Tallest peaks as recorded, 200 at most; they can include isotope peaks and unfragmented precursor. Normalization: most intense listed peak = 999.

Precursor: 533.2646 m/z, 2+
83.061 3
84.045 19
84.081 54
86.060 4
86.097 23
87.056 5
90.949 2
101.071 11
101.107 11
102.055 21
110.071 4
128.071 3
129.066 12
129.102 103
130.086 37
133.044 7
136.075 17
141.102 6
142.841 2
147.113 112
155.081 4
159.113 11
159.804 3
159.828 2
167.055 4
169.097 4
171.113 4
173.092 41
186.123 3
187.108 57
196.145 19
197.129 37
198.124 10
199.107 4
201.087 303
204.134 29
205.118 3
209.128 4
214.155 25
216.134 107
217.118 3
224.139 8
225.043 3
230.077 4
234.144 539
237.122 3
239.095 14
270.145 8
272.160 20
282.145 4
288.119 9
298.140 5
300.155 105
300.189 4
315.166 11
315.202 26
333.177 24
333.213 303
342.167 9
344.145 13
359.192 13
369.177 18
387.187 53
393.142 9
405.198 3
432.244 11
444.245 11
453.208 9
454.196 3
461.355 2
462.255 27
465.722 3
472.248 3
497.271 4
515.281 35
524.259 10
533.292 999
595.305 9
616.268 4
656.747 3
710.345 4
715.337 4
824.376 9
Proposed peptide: QINDYVE(+57.02)K [0.40]
Measured neutral mass: 1064.515 Da
Matched peaks:
147.113	y1+
333.177	y2+
432.244	y3+
595.305	y4+
824.376	y6+
129.102	y1-H2O+
130.086	y1-NH3+
315.166	y2-H2O+
224.139	b2-H2O+
453.208	b4-H2O+
454.196	b4-NH3+
616.268	b5-H2O+
715.337	b6-H2O+
101.071	a1+
214.155	a2+
524.259	precursor-H2O++
84.045	immonium Q-NH3
84.081	immonium K-NH3
86.097	immonium L/I
87.056	immonium N
101.107	immonium K
136.075	immonium Y

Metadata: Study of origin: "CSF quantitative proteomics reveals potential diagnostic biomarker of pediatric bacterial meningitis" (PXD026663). organism=Homo sapiens. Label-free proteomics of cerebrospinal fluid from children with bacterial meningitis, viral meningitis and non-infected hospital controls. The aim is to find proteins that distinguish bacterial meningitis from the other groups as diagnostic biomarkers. The sample: material: cerebrospinal fluid. Cleavage enzyme: trypsin. MS used: Q Exactive. Peaks come from MaxQuant's processed lists, in which most multiply charged fragments are given as 1+.